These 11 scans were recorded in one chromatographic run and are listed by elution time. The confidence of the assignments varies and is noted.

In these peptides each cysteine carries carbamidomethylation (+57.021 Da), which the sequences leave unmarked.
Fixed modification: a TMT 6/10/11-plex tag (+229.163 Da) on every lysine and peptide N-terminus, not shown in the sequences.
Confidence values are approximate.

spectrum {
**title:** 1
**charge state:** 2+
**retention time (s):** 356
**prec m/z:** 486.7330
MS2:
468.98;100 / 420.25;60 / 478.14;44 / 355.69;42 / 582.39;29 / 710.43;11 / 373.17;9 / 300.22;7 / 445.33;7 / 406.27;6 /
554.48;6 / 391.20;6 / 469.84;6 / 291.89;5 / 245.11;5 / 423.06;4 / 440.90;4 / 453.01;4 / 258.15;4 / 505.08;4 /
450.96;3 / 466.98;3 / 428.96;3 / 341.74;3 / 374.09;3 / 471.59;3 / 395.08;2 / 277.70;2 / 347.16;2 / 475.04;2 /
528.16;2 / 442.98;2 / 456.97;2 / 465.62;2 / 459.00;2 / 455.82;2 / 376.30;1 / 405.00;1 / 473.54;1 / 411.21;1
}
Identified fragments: no assignments
Proposed sequence: unassigned
Neutral mass: 971.451 Da

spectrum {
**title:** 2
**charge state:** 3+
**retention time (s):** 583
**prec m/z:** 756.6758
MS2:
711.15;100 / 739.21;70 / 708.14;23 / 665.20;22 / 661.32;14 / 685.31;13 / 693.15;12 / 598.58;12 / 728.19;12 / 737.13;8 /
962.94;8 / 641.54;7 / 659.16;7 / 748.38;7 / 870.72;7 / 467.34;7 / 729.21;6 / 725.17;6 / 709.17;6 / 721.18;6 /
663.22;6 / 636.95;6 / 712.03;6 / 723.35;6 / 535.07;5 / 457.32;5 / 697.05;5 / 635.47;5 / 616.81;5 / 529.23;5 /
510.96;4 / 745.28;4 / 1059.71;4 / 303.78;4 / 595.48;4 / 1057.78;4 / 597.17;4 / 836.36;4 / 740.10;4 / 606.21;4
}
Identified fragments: no assignments
Proposed sequence: no confident match
Neutral mass: 2267.006 Da

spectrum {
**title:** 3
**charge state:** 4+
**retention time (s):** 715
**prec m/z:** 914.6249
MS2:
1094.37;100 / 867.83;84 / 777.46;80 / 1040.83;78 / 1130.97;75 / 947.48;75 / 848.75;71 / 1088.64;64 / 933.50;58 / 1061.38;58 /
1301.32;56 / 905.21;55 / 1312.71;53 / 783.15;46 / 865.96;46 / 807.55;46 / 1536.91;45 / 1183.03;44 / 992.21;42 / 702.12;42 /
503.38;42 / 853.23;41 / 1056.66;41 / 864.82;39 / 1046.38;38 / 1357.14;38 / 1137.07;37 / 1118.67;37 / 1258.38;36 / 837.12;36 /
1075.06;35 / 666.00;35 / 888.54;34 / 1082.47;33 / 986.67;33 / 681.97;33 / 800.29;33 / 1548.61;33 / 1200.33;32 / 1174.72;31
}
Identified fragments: no assignments
Proposed sequence: no peptide assigned
Neutral mass: 3654.470 Da

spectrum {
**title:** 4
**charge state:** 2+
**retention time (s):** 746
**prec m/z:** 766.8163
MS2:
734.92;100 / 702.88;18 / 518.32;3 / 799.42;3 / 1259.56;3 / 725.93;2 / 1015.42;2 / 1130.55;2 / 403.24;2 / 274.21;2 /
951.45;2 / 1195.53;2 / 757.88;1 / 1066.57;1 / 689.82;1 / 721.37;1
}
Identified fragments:
274.21,y2
403.24,y3
518.32,y4
799.42,b4
1015.42,b6
1130.55,b7
1259.56,b8
Proposed sequence: CM(+15.99)M(+15.99)DTDDEVR (confidence 0.90)
Chemical formula: C55[13C]4H98N15[15N]O25S3
Protein's organism: Homo sapiens
Neutral mass: 1531.618 Da

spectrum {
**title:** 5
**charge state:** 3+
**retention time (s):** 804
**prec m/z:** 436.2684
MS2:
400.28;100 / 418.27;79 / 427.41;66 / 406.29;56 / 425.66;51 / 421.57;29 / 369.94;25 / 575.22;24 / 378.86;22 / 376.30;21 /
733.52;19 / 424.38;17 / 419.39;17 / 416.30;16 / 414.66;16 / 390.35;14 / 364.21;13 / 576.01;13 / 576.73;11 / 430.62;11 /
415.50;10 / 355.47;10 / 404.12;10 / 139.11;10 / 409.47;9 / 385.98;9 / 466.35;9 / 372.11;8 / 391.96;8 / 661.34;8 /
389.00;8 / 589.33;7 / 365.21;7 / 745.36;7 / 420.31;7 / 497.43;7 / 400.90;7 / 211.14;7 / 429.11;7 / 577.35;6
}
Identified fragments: no assignments
Proposed sequence: no confident match
Neutral mass: 1305.783 Da

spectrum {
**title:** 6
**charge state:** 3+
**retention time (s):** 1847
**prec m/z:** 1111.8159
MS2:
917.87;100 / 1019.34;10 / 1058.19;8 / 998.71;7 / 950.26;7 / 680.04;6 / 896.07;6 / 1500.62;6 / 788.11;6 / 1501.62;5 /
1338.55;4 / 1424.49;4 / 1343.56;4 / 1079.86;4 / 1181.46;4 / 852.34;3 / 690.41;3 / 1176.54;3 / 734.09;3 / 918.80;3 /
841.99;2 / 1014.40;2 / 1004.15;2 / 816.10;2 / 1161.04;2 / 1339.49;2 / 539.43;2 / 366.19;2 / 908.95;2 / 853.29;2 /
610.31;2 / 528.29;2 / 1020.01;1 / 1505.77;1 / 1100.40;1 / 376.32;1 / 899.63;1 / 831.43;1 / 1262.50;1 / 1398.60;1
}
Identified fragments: no assignments
Proposed sequence: no peptide assigned
Neutral mass: 3332.426 Da

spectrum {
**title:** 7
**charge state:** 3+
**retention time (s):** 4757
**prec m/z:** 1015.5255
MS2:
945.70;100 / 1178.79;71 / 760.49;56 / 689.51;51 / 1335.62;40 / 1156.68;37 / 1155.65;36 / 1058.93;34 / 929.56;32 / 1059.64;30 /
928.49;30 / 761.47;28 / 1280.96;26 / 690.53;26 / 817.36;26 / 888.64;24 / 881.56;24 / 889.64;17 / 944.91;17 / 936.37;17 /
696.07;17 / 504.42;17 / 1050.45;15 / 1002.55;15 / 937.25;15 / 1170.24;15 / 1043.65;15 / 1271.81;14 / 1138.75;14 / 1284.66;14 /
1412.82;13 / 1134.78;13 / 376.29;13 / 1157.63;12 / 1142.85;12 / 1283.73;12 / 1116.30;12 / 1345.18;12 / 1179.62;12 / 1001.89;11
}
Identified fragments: no assignments
Proposed sequence: unknown
Neutral mass: 3043.555 Da

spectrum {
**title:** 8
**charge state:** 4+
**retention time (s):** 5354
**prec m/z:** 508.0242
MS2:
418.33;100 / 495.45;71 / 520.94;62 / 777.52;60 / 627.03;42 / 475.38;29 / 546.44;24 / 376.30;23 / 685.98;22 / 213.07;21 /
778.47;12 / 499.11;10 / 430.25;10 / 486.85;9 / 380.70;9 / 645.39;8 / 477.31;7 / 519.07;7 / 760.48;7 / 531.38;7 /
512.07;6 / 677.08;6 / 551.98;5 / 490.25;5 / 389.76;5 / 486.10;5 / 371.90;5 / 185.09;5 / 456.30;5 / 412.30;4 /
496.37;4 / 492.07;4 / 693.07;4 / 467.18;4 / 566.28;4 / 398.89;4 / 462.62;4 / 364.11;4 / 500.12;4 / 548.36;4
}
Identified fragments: no assignments
Proposed sequence: no peptide assigned
Neutral mass: 2028.068 Da

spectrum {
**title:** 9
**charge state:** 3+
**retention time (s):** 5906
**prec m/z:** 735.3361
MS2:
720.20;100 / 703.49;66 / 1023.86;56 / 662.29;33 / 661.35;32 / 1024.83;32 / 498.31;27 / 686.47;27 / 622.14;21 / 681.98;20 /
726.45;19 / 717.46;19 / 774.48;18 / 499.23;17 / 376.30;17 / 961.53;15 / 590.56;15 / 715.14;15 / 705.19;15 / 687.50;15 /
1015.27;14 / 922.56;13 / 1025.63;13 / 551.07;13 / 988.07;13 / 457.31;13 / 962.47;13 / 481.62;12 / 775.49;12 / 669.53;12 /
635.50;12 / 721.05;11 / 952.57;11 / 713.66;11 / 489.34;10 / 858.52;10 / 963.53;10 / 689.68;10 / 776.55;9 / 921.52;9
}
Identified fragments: no assignments
Proposed sequence: unassigned
Neutral mass: 2202.986 Da

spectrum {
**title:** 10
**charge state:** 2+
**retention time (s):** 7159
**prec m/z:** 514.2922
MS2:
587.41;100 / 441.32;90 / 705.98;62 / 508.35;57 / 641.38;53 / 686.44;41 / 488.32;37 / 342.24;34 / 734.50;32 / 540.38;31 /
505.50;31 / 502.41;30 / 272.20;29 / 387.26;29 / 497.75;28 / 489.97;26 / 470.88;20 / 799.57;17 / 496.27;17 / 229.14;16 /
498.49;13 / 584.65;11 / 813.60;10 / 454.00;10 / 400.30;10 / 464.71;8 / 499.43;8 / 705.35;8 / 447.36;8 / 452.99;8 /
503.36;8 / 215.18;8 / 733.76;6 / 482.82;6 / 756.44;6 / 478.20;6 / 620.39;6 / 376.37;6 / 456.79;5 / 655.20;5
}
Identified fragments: no assignments
Proposed sequence: unassigned
Neutral mass: 1026.570 Da

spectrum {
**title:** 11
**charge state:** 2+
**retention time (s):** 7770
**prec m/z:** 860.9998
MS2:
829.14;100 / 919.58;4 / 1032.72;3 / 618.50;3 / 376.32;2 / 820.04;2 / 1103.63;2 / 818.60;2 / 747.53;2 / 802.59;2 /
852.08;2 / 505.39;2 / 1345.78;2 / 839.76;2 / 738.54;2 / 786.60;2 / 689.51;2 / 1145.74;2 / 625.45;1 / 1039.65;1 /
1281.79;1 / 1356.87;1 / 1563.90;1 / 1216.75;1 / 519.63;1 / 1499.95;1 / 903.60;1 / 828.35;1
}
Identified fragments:
376.32,y1
505.39,y2
618.50,y3
818.60,y5
903.60,b7
1103.63,b9
1216.75,b10
1345.78,b11
Proposed sequence: M(+15.99)AAAAELSLLEK (confidence 0.85)
Chemical formula: C70[13C]8H135N15[15N]2O23S
Protein's organism: Homo sapiens
Neutral mass: 1719.985 Da

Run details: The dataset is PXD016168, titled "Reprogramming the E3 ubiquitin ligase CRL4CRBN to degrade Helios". Species of origin: Homo sapiens. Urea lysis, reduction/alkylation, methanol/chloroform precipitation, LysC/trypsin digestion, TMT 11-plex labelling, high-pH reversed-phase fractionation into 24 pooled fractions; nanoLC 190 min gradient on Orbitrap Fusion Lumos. Sample details: run type: fraction series; strain: Jurkat; material: cells; health: T-cell acute lymphoblastic leukemia cell line; time: 4 hours; tmt channels: vehicle (DMSO) x3, ALV1 1 µM, ALV2 1 µM; fraction: 21. Digested with trypsin. The peptide ions were fragmented by CID; the mass spectrometer was Orbitrap Fusion Lumos. MS2 resolution: low (0.5 m/z tolerance).